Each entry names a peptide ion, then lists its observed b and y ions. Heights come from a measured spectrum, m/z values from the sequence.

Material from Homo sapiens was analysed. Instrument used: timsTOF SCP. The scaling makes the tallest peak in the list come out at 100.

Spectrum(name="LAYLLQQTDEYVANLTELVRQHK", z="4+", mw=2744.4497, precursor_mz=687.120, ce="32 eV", ions=[(348.192,62,"b3"),(461.276,66,"b4"),(562.333,100,"y9 2+"),(574.360,69,"b5"),(619.354,75,"y10 2+"),(654.873,73,"y11 2+"),(702.419,76,"b6"),(704.407,72,"y12 2+"),(785.939,60,"y13 2+"),(850.460,33,"y14 2+"),(909.526,31,"y7"),(958.497,62,"y16 2+"),(1046.552,34,"b9"),(1086.556,64,"y18 2+")])

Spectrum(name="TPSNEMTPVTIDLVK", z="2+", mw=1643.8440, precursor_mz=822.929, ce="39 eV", ions=[(359.265,58,"y3"),(400.183,84,"b4"),(474.292,45,"y4"),(660.266,52,"b6"),(688.424,42,"y6"),(761.313,64,"b7"),(787.492,67,"y7"),(884.545,100,"y8"),(957.435,71,"b9"),(985.593,48,"y9"),(1116.633,73,"y10"),(1286.593,52,"b12"),(1359.719,55,"y12")])

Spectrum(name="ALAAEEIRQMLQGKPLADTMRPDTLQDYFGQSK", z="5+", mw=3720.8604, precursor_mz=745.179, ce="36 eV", ions=[(256.166,85,"b3"),(419.225,75,"y4"),(427.740,100,"b8 2+"),(456.245,43,"b5"),(491.769,33,"b9 2+"),(566.293,56,"y5"),(729.357,48,"y6"),(770.419,9,"b14 2+"),(844.384,65,"y7"),(854.473,42,"b8"),(893.925,99,"y15 2+"),(972.442,53,"y8"),(1043.499,41,"y18 2+"),(1092.026,21,"y19 2+"),(1113.572,54,"b10"),(1184.584,50,"y21 2+"),(1305.155,6,"y23 2+")])

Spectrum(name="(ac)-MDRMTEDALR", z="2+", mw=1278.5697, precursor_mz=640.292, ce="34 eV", ions=[(359.240,79,"y3"),(445.186,59,"b3"),(474.267,100,"y4"),(576.227,55,"b4"),(704.357,50,"y6"),(806.317,74,"b6"),(835.398,65,"y7"),(921.344,26,"b7"),(992.381,91,"b8"),(1106.526,38,"y9")])

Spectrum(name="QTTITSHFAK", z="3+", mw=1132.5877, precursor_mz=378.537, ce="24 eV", ions=[(251.642,56,"y4 2+"),(295.158,56,"y5 2+"),(345.682,73,"y6 2+"),(365.218,100,"y3"),(402.224,41,"y7 2+"),(452.748,44,"y8 2+"),(494.248,15,"b9 2+"),(502.277,32,"y4"),(503.272,26,"y9 2+"),(545.293,26,"b5"),(589.309,39,"y5"),(690.357,40,"y6"),(803.441,33,"y7"),(904.489,18,"y8")])

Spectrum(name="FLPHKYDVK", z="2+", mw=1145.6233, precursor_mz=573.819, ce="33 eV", ions=[(246.181,100,"y2"),(261.160,23,"b2"),(361.208,85,"y3"),(524.271,71,"y4"),(623.366,37,"b5"),(652.366,88,"y5"),(789.425,50,"y6"),(886.478,60,"y7"),(901.457,15,"b7")])

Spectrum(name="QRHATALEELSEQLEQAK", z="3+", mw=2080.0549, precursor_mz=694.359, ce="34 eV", ions=[(346.208,79,"y3"),(493.263,98,"b4"),(665.348,53,"b6"),(716.394,43,"y6"),(932.463,100,"b16 2+"),(932.468,75,"y8"),(1036.517,10,"b9")])

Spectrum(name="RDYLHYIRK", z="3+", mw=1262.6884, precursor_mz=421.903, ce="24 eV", ions=[(272.135,70,"b2"),(290.184,73,"y4 2+"),(303.214,71,"y2"),(343.174,100,"b5 2+"),(358.714,81,"y5 2+"),(416.298,63,"y3"),(435.199,61,"b3"),(548.283,77,"b4"),(554.301,65,"y8 2+"),(579.361,78,"y4"),(685.342,64,"b5"),(716.420,27,"y5"),(848.405,33,"b6")])